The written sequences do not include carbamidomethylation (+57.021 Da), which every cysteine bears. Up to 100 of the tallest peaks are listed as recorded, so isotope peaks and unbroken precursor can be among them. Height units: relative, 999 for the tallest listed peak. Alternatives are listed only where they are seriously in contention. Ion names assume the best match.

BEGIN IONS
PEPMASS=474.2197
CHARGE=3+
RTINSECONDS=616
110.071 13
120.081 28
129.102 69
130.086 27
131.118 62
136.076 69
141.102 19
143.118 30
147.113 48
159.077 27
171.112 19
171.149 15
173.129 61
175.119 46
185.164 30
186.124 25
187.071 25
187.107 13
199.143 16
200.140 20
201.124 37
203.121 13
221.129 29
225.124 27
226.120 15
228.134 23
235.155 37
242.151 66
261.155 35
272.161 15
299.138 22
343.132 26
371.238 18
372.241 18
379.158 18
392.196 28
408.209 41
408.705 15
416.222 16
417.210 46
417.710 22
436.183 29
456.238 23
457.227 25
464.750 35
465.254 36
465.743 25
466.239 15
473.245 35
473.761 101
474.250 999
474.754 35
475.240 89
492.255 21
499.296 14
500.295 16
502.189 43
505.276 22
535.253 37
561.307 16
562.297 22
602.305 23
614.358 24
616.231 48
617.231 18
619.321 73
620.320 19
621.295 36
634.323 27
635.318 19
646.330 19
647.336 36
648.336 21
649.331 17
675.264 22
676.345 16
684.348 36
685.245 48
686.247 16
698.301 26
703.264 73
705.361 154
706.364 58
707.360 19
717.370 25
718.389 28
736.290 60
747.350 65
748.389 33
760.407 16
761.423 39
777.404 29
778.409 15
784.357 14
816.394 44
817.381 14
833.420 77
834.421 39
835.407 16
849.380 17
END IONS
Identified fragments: 147.11 y(1) | 261.16 y(2) | 392.20 y(3) | 505.28 y(4) | 619.32 y(5) | 718.39 y(6) | 502.19 b(4) | 616.23 b(5) | 703.26 b(6) | 129.10 y(1)-H2O | 130.09 y(1)-NH3 | 685.25 b(6)-H2O | 343.13 b(6)-H2O++ | 675.26 a(6) | 617.23 b(5) isotope | 620.32 y(5) isotope | 686.25 b(6)-H2O isotope
Candidate: RDDDNSVNLMNK
Certainty: high
Monoisotopic mass: 1419.6412 Da
Error: -2.8 ppm
Cleavages seen: 8 of 11

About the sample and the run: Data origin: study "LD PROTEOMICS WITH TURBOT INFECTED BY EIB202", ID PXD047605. The sample under study is from Scophthalmus maximus. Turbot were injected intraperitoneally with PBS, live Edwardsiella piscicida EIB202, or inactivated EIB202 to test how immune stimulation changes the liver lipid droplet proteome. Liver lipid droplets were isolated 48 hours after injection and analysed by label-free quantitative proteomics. Conditions of this sample: material: liver lipid droplets; time: 48 hours post-injection; treatment: PBS injection (control). Protease for the digest: trypsin. Data were collected with HCD fragmentation on Q Exactive HF.